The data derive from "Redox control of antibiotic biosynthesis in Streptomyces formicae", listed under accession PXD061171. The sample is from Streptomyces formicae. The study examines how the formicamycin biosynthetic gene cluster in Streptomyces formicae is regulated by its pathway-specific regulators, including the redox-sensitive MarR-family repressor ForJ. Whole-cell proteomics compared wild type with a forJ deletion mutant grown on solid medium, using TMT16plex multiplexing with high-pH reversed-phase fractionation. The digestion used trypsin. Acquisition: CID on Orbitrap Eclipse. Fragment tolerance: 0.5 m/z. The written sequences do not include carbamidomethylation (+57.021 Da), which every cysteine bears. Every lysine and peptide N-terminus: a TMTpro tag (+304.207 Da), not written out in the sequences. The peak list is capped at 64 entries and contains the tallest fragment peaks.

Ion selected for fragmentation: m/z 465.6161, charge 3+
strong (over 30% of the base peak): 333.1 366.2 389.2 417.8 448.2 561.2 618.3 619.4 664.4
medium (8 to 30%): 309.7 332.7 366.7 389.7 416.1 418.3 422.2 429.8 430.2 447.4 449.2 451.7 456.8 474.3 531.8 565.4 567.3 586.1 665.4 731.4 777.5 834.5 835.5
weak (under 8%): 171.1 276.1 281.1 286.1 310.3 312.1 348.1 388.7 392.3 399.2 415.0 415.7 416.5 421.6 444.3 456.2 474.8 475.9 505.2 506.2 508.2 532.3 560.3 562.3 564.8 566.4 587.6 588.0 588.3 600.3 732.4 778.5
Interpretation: LFVLGLDGTR
Reliability: high
Elemental formula: C58[13C]7H108N14[15N]2O17 | Theoretical neutral mass: 1393.8254 Da | Precursor error: +0.8 ppm | Share of listed intensity explained: 77% | Bond coverage: 8 of 9 | Protein match: Putative peptidase (KY5_5229c, A0A291QFF3) | Residues: 262-271 | Taxon: Streptomyces formicae | Precursor neutral mass: 1393.826 Da | Order not shown by the fragments: T9-R10
Interpreted peaks:
276.1,y2
333.1,y3
448.2,y4
561.2,y5
281.1,y5^2
618.3,y6
309.7,y6^2
731.4,y7
366.2,y7^2
416.1,y8^2
418.3,b1
565.4,b2
664.4,b3
332.7,b3^2
777.5,b4
389.2,b4^2
834.5,b5
417.8,b5^2
474.3,b6^2
531.8,b7^2
560.3,b8^2
430.2,y4-H2O
600.3,y6-H2O
449.2,y4 isotope
562.3,y5 isotope
566.4,b2 isotope
619.4,y6 isotope
665.4,b3 isotope
732.4,y7 isotope
778.5,b4 isotope
835.5,b5 isotope